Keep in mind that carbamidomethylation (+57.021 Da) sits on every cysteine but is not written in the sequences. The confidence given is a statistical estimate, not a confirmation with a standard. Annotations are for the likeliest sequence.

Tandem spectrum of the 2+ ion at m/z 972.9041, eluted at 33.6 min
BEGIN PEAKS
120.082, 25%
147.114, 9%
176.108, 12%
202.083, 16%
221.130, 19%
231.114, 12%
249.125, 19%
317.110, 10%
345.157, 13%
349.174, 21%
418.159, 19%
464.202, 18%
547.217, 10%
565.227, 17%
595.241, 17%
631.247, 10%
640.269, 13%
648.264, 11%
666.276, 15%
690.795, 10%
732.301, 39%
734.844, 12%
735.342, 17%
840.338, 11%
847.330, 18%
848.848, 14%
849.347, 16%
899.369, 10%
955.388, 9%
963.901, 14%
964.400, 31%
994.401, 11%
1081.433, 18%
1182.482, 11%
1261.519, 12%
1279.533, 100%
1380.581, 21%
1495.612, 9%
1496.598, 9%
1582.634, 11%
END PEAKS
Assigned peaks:
y11 1279.533
y6 732.301
prec-NH3++ 964.400
imm(F) 120.082
y3 349.174
y12 1380.581
a2 221.130
b2 249.125
int(TNSD) 418.159
y4 464.202
y7 847.330
y9 1081.433
b5 565.227
y5 595.241
y15++ 13C 849.347
int(NS) 202.083
b6 666.276
prec-H2O++ 963.901
y15++ 848.848
y11++ 640.269
b3-H2O 345.157
y11-H2O 1261.519
b2-H2O 231.114
y14 1582.634
y8 994.401
y10 1182.482
b6-H2O 648.264
y15-NH3++ 840.338
y16++ 899.369
b5-H2O 547.217
y12++ 690.795
int(NSD) 317.110
y1 147.114
y13 1495.612
Suggested sequence: FTNSDTPTSFN(deam)HMDSDK [99%]
PTMs: deamidation on N11
Chemical formula: C81H117N21O33S
Mass error: +4.8 ppm
Intensity explained: 90%
From protein: Torsin-1A-interacting protein 2 (TOR1AIP2, Q8NFQ8)
Protein's organism: Homo sapiens
Observed mass: 1943.794 Da
Order not shown by the fragments: S15-D16

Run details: Taxonomy: Homo sapiens. The proteins were cleaved with trypsin. Fragmented by HCD.